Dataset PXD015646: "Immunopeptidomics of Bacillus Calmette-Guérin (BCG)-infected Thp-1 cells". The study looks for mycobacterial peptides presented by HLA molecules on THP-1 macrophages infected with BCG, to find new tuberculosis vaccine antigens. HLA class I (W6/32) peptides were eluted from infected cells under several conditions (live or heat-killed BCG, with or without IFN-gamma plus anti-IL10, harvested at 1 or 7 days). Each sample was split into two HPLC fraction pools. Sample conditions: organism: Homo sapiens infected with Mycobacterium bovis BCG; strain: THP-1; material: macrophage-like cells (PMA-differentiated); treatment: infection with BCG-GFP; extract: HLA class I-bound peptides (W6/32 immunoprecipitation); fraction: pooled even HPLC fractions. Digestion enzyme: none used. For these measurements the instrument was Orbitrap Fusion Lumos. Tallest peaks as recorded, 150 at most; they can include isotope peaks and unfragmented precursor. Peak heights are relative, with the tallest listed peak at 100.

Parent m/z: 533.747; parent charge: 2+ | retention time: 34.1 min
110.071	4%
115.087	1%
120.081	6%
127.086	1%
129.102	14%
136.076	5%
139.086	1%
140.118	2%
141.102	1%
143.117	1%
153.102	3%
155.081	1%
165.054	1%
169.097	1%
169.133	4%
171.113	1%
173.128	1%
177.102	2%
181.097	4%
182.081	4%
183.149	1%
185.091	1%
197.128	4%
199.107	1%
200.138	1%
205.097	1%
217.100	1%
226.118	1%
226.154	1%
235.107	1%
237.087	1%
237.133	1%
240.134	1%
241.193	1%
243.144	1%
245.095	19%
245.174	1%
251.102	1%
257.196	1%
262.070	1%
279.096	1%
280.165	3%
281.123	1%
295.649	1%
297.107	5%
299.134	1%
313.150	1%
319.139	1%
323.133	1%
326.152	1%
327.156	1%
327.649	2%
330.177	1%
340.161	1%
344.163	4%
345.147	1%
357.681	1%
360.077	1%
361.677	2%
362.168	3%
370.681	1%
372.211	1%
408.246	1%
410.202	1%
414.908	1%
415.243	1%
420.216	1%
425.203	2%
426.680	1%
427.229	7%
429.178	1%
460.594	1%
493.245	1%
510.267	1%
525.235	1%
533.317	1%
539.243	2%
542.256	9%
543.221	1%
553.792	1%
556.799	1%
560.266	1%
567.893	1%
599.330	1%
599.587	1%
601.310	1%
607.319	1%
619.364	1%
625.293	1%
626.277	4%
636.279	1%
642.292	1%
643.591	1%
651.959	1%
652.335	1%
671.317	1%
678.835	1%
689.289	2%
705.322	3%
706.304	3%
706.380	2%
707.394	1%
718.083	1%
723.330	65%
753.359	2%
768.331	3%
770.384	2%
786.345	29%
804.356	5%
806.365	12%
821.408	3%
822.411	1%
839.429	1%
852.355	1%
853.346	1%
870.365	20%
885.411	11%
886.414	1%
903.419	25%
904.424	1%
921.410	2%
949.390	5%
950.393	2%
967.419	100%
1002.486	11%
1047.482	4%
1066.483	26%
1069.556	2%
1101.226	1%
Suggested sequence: VPM[Oxidation]PSNKDY
Confidence: confident
Mods: oxidation on M3
Calculated monoisotopic mass: 1065.4801 Da
Explained intensity: 70%
Bonds covered: 8 of 8
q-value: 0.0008
Measured neutral mass: 1065.479 Da
Identified fragments:
* 136.08 = immonium Y
* 169.13 = a2
* 182.08 = y1
* 185.09 = internal PS
* 197.13 = b2
* 217.10 = internal PM[Oxidation]-CO
* 243.14 = internal NK
* 245.10 = internal PM[Oxidation]
* 279.10 = y2-H2O
* 280.17 = b3-CH4SO
* 281.12 = internal PSN-H2O
* 297.11 = y2
* 299.13 = internal PSN
* 326.15 = b3-H2O
* 327.16 = b3-H2O 13C
* 330.18 = internal SNK
* 344.16 = b3
* 362.17 = y6^2
* 425.20 = y3
* 426.68 = y7-H2O^2
* 427.23 = internal PSNK
* 429.18 = internal PM[Oxidation]PS
* 525.24 = precursor-NH3^2
* 539.24 = y4
* 542.26 = internal PSNKD
* 543.22 = internal PM[Oxidation]PSN
* 626.28 = y5
* 642.29 = b6
* 671.32 = internal PM[Oxidation]PSNK
* 705.32 = y6-H2O
* 706.30 = y6-NH3
* 723.33 = y6
* 753.36 = b7-NH3
* 770.38 = b7
* 806.37 = y7-CH4SO
* 821.41 = b8-CH4SO
* 822.41 = b8-CH4SO 13C
* 852.36 = y7-H2O
* 870.37 = y7
* 885.41 = b8
* 886.41 = b8 13C
* 903.42 = y8-CH4SO
* 904.42 = y8-CH4SO 13C
* 967.42 = y8
* 1066.48 = precursor